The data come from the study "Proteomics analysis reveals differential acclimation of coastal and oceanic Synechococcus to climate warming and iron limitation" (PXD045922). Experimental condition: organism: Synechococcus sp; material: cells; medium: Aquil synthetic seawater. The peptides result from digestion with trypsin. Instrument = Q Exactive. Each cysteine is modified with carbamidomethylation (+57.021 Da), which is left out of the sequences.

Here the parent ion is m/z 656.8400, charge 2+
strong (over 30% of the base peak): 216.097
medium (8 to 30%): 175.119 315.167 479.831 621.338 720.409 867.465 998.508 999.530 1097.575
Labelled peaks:
175.119,y1 +R
621.338,y5
720.409,y6 +V
867.465,y7 +F
998.508,y8 +M
1097.575,y9 +V
216.097,b2 +TN
315.167,b3 +V
Best hit: TNVMFVPYVSR (very strong)
PTMs: none; Formula: C60H93N15O16S; Calculated monoisotopic mass: 1311.6645 Da; Error: +0.7 ppm; Intensity explained: 86%; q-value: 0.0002; Residues the ladder does not order: T1-N2, P7-S10